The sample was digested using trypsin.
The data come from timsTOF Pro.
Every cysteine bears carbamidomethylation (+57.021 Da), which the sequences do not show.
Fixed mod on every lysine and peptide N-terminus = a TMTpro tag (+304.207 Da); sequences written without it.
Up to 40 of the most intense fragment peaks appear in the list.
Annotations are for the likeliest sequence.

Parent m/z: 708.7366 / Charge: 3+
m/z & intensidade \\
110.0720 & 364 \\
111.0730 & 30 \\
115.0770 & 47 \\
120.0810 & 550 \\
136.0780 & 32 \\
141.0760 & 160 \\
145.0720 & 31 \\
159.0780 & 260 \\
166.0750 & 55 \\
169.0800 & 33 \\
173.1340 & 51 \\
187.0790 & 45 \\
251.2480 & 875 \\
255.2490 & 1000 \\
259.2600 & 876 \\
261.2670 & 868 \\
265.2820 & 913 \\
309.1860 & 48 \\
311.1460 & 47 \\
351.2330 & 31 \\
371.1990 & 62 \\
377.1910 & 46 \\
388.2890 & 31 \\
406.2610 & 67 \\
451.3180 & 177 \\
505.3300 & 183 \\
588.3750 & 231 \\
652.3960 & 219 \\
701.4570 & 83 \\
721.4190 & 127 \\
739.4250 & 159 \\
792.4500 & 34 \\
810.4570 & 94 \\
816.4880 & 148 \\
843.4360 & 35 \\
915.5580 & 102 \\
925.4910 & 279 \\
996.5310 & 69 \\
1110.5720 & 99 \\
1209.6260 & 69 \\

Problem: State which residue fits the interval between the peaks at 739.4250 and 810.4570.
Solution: The spacing comes out at 71.0320. That corresponds to alanine (A), residue mass 71.0371.

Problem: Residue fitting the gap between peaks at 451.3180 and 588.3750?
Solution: Observed 137.0570, residue mass 137.0589, matched to histidine (H).

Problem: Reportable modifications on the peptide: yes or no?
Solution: Modifications to report: none.

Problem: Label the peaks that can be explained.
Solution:
y1 +K 451.3180
y2 +H 588.3750
y3 +L 701.4570
y3(2+) 351.2330
y4 +D 816.4880
y5 +V 915.5580
b1 +T 406.2610
b2 +V 505.3300
b3 +F 652.3960
b4 +S 739.4250
b5 +A 810.4570
b6 +D 925.4910
b7 +A 996.5310
b8 +N 1110.5720
b9 +V 1209.6260
b4-H2O 721.4190
b5-H2O 792.4500
immonium H 110.0720
immonium F 120.0810

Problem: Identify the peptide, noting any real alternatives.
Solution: TVFSADANVVDLHK
Match confidence: 99%

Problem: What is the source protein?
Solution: DNA replication complex GINS protein PSF3 (Gins3, G3I2X6), residues 98 to 111.

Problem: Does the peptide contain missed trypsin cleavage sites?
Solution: No, none.

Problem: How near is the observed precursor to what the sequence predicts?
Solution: The error is +0.4 ppm, given a calculated m/z of 708.7363.

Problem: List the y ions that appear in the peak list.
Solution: y1, y2, y3, y4 and y5.